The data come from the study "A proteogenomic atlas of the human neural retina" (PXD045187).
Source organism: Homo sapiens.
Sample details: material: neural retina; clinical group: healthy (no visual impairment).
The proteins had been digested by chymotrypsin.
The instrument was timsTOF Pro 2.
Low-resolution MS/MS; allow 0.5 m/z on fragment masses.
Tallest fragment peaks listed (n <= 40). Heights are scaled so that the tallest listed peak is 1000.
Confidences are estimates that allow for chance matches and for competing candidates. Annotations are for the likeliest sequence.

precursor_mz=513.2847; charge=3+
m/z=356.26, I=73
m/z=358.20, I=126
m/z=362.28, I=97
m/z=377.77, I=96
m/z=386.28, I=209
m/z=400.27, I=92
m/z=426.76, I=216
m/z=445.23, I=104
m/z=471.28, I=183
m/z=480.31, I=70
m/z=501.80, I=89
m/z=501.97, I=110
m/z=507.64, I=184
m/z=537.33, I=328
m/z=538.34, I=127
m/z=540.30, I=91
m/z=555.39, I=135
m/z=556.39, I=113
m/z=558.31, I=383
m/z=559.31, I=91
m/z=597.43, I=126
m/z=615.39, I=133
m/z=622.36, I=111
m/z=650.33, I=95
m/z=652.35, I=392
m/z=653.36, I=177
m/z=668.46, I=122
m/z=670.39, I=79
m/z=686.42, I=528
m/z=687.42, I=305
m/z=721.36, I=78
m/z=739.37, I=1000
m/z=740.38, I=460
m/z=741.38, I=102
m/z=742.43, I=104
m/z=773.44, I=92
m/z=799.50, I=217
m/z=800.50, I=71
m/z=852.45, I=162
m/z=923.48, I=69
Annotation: y(4)+ 480.31, y(5)+ +G 537.33, y(6)+ +D 652.35, y(7)+ +S 739.37, y(8)+ +L 852.45, y(8)++ 426.76, y(9)+ +A 923.48, b(5)+ 615.39, b(6)+ +A 686.42, b(7)+ +L 799.50, b(7)++ 400.27, b(11)++ 558.31, b(12)++ +K 622.36, y(7)-H2O+ 721.36, b(5)-H2O+ 597.43, b(6)-H2O+ 668.46, p-H2O+++ 507.64, y(5)+ isotope 538.34, y(6)+ isotope 653.36, b(6)+ isotope 687.42, y(7)+ isotope 740.38, b(7)+ isotope 800.50
Peptide call: KKNIMALSDGGKLY
Probability correct: 0.99
Modifications: none
Calculated mass: 1536.8334 Da
Error: -0.7 ppm
Matched intensity: 73%
Bond coverage: 8 of 13
Observed mass: 1536.832 Da